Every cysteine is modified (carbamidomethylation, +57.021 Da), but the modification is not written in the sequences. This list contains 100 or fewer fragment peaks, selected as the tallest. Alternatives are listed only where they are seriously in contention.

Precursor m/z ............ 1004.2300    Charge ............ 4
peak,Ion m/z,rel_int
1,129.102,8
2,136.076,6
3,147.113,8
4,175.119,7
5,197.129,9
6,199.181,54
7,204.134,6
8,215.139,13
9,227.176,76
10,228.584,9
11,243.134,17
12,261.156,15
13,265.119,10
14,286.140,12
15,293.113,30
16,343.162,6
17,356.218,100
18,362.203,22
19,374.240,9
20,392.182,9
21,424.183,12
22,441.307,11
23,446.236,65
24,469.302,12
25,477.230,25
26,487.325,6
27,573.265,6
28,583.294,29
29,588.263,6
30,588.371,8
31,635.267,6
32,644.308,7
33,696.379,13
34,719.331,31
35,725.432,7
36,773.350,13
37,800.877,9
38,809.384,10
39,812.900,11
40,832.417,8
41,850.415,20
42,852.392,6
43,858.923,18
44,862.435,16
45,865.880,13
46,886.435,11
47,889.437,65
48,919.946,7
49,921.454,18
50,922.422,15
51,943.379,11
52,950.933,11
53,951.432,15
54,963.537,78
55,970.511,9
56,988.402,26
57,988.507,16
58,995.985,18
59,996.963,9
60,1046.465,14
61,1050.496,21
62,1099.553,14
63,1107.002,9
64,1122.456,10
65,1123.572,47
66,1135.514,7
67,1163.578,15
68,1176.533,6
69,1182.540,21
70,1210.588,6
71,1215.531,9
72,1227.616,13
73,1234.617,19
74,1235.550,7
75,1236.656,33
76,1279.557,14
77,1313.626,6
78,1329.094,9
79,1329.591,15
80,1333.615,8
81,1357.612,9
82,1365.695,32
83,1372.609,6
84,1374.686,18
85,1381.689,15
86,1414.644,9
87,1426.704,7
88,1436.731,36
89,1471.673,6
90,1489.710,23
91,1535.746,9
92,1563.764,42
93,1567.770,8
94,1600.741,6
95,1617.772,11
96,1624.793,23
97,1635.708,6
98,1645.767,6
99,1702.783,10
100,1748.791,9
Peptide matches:
- ILEIPGPGDNQHFGDLHQTELGPSGAGCQVGINQN(deam)GTGK: 90%
Modified residues: deamidation on N35
Molecular formula: C170H265N51O60S
Monoisotopic mass: 4012.8974 Da
Error: -1.6 ppm
Backbone bonds with an ion: 14 of 38
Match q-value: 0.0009
From protein: Enhancer of mRNA-decapping protein 3 (EDC3, Q96F86)
Residues: 64-102
Protein's organism: Homo sapiens
Measured neutral mass: 4012.891 Da
Residues the ladder does not order: P5-L21, P23-A26, G27-Q29, N33-Q34, G36-T37
Fragment annotation: 147.11 (y1); 204.13 (y2); 362.20 (y4); 477.23 (y5); 719.33 (y7); 832.42 (y8); 889.44 (y9); 988.51 (y10); 1333.62 (y13); 1645.77 (y17); 1702.78 (y18); 1182.54 (y35+++); 227.18 (b2); 356.22 (b3); 469.30 (b4); 129.10 (y1-H2O); 588.26 (y6-NH3); 199.18 (a2); 441.31 (a4); 286.14 (internal GDL); 424.18 (internal PGPGD)

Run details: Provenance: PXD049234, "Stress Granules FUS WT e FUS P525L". The sample was taken from Homo sapiens. Experimental condition: material: stress granule immunoprecipitate; genotype: FUS P525L; treatment: anti-GFP pull-down (GFP-G3BP1); stress: sodium arsenite 0.5 mM. The peptides result from digestion with trypsin. Spectra were recorded on Orbitrap Exploris 480 using HCD fragmentation.